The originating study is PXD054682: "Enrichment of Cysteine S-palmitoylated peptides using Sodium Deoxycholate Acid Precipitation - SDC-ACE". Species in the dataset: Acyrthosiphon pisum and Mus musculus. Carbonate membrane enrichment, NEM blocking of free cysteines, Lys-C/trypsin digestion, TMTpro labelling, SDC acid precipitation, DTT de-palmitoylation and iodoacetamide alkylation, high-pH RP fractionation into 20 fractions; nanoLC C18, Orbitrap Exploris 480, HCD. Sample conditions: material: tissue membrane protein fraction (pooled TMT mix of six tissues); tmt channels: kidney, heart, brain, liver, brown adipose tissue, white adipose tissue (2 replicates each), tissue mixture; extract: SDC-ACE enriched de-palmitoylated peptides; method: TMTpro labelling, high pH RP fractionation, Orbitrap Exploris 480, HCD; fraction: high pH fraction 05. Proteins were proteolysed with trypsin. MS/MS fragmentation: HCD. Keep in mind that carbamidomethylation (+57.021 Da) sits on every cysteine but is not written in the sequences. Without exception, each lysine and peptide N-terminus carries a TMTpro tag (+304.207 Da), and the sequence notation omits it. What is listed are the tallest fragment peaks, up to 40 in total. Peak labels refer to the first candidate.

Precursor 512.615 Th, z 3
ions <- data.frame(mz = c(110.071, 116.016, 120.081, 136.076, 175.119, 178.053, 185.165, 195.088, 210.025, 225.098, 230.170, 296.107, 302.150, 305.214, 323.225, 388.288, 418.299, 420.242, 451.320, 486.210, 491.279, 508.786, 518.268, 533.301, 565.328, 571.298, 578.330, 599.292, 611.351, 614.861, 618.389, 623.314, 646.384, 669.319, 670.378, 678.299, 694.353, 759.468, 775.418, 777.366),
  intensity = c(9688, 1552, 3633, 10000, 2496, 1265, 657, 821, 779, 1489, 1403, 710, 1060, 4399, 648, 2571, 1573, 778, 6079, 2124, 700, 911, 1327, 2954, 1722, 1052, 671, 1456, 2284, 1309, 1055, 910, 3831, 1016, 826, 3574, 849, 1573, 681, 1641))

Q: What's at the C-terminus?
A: Arginine, symbol R.

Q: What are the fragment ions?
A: y1 at 175.119; y5 at 518.268; y6 at 678.299; y7 at 777.366; b3 at 533.301; b4 at 646.384; b5 at 759.468; a4 at 618.389; whole tag at 305.214

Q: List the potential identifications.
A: GNGLLVCGTNAR
Confidence in the match: 99%
Other candidates: none in contention

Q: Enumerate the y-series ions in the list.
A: y1, y5, y6 and y7.

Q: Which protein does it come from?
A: Semaphorin-7A (Sema7a, Q9QUR8, Mus musculus), residues 134 to 145.

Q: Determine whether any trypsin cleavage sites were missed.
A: Zero missed sites.